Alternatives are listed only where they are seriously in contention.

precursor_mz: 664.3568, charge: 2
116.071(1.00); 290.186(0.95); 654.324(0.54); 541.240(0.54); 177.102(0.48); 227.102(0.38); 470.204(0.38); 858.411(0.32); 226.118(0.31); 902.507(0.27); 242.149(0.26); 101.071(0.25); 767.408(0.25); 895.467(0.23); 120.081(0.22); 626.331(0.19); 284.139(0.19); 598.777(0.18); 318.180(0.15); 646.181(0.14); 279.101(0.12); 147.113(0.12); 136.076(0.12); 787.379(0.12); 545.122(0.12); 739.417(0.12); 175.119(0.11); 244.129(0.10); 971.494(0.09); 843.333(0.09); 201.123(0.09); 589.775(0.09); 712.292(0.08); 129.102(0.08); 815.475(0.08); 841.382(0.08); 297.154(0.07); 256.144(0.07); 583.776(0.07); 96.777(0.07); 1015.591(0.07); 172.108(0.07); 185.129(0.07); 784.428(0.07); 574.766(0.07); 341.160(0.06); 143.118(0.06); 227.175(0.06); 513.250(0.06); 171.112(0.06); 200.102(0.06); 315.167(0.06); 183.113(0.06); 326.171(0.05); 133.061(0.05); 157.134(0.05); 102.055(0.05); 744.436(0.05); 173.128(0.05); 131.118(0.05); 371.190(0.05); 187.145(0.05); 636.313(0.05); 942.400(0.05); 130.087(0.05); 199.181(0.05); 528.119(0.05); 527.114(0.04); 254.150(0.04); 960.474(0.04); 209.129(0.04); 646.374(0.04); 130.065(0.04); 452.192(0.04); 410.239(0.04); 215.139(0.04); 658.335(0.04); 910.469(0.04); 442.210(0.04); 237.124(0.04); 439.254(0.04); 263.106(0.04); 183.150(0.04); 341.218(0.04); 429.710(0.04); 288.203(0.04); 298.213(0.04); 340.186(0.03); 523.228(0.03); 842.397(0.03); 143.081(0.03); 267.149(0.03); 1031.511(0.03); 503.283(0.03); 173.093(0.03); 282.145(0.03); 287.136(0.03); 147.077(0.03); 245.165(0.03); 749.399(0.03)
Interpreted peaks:
116.071	y1
244.129	y2
318.180	b2
658.335	b5
787.379	b6
858.411	b7
971.494	b8
226.118	y2-18
227.102	y2-17
340.186	y3-17
895.467	y8-18
177.102	a1
290.186	a2
298.213	internal ALL
341.160	internal PWG
371.190	internal GEAL
470.204	internal PWGE
541.240	internal PWGEA
654.324	internal PWGEAL
101.071	immonium Q
102.055	immonium E
120.081	immonium F
Top hit: [+57.0215]-FLPWGEALLQP [likely, 70%]
Observed mass: 1326.699 Da

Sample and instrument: Conditions of this sample: organism: Synechococcus; treatment: cyanophage infection. Enzymatic digestion was performed using trypsin. Peptides were fragmented with HCD and the spectra were recorded on Q Exactive.